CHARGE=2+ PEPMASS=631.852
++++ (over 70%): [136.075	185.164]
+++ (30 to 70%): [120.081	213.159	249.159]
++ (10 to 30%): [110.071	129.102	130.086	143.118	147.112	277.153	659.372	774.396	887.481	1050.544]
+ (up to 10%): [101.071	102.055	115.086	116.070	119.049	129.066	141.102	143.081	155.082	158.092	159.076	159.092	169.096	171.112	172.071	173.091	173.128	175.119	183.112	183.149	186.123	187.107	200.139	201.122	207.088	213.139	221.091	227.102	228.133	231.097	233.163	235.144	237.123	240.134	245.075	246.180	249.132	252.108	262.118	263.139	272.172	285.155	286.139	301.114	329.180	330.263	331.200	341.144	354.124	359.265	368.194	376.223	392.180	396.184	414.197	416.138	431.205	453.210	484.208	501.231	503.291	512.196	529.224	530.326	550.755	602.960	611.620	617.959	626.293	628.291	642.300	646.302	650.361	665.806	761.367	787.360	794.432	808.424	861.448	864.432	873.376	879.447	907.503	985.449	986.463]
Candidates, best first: {"LVYLDEGNIVK": "99%"}
Modified residues: none | Elemental formula: C58H95N13O18 | Share of listed intensity explained: 61% | Bond coverage: 8 of 10 | Measured neutral mass: 1261.689 Da | Order taken from the database: L1-V2, G7-N8
Matched peaks: {"102.055": "imm E", "129.102": "y1-H2O", "130.086": "y1-NH3", "136.075": "imm Y", "147.112": "y1", "172.071": "internal-GN", "185.164": "a2", "200.139": "internal-NI-CO", "213.159": "b2", "228.133": "internal-NI", "235.144": "internal-VY-CO", "245.075": "internal-DE", "246.180": "y2", "249.159": "internal-YL-CO", "263.139": "internal-VY", "277.153": "internal-YL", "285.155": "internal-GNI", "301.114": "internal-EGN", "359.265": "y3", "376.223": "b3", "392.180": "internal-YLD", "414.197": "internal-EGNI", "416.138": "internal-DEGN", "530.326": "y5", "659.372": "y6", "774.396": "y7", "887.481": "y8", "1050.544": "y9"}

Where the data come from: Cleavage enzyme: trypsin. Acquisition details: instrument Q Exactive, fragmentation HCD.